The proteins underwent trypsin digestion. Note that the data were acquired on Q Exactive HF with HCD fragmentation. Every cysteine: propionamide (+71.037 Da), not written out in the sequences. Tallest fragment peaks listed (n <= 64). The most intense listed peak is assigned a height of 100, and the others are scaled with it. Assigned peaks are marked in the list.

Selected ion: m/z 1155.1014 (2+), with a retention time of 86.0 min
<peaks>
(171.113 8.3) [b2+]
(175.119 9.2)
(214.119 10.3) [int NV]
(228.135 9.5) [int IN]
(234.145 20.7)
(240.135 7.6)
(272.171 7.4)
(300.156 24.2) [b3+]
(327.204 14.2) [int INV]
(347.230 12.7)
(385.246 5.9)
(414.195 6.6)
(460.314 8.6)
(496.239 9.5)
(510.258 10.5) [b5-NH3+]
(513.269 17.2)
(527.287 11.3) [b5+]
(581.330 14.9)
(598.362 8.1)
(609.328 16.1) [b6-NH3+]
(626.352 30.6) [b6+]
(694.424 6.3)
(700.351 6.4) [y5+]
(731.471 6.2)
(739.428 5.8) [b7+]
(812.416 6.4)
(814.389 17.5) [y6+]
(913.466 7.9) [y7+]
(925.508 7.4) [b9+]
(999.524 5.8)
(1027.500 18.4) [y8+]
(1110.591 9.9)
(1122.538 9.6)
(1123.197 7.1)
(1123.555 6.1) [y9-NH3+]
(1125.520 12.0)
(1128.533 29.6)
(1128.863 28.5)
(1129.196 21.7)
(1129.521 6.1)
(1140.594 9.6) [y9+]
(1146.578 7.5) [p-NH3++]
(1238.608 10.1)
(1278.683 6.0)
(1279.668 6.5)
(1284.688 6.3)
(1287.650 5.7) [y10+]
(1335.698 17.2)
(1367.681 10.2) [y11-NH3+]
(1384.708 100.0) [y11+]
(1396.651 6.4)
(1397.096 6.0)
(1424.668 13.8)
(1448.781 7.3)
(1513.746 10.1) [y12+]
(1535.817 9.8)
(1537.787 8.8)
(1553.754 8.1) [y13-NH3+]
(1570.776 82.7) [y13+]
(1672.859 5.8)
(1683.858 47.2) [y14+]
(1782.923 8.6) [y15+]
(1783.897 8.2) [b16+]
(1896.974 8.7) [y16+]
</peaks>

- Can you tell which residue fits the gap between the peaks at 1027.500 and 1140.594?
  Gap: 113.094 | Match: leucine or isoleucine (L/I) | Residue mass: 113.084

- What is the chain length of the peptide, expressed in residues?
  Length: 20 residues.

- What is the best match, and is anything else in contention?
  LGEINVIGEPFLNVNCEHIK (confidence 99%)

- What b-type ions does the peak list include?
  b2, b3, b5, b6, b7, b9 and b16.

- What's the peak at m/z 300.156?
  The ion b3+ accounts for m/z 300.156: the first 3 residues (LGE), charge 1+.

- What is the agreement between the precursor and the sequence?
  Using the theoretical m/z of 1155.1016, one obtains an error of -0.1 ppm.